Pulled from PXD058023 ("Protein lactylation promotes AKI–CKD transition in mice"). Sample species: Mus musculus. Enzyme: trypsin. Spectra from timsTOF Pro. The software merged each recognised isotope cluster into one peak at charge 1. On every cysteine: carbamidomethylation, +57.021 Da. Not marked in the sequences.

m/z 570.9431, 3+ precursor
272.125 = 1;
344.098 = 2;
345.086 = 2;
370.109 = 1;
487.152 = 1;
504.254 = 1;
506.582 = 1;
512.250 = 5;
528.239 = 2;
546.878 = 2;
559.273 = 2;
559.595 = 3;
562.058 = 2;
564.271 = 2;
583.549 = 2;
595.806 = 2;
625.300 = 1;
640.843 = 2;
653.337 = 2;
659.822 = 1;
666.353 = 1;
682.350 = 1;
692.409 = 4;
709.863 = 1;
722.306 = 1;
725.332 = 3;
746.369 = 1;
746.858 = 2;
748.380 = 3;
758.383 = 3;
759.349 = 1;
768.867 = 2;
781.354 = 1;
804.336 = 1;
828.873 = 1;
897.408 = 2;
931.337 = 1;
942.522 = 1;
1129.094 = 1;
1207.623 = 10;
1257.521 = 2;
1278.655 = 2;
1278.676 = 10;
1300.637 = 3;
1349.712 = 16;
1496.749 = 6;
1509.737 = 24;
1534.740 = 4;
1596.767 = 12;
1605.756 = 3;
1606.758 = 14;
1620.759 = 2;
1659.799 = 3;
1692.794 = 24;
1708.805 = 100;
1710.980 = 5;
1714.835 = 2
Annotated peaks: 692.409 -> y6, 1207.623 -> y10, 1278.676 -> y11 +A, 1349.712 -> y12 +A, 1509.737 -> y13 +C, 1596.767 -> y14 +S, 1257.521 -> b11, 595.806 -> y10-NH3++, 666.353 -> y12-H2O++, 746.369 -> y13-H2O++, 746.858 -> y13-NH3++, 344.098 -> b3-H2O, 345.086 -> b3-NH3, 487.152 -> b5-NH3, 931.337 -> b8-NH3, 725.332 -> b13-H2O++, 272.125 -> int(AAE)
Candidate: NSCAAEDK[Lactyl]ATHPLPK
Reliability: 0.70
Close rivals: nothing close